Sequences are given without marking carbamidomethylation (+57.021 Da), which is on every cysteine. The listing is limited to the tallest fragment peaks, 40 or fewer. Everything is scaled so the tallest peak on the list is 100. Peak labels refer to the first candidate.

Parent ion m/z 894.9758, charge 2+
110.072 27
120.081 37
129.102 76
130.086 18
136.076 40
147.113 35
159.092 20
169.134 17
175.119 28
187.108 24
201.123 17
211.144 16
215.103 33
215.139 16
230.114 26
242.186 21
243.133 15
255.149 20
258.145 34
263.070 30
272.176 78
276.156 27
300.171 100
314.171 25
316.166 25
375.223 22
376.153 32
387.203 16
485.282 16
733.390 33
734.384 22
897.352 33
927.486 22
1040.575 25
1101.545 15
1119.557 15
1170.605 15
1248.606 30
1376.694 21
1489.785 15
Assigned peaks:
- y1-H2O, 129.10
- y1-NH3, 130.09
- y1, 147.11
- immonium W, 159.09
- y2-H2O, 258.15
- a2, 272.18
- y2, 276.16
- b2, 300.17
- y3, 375.22
- y9-H2O, 1101.55
- y9, 1119.56
- b9, 1170.61
- y10, 1248.61
- y11, 1376.69
- y12, 1489.79
Candidate peptides:
1. WLIKEELEEMLVEK, probability 99%
Modified residues: none; Molecular formula: C82H133N17O25S; Explained intensity: 46%; Measured neutral mass: 1787.937 Da; Order not fixed by the main ion series: W1-L2, E6-E9, M10-L11

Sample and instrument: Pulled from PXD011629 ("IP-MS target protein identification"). The sample: material: SDS-PAGE gel band of immunoprecipitate; treatment: immunoprecipitation with monoclonal antibody; extract: antibody pull-down, in-gel digest. Digest: trypsin. Fragmented by HCD.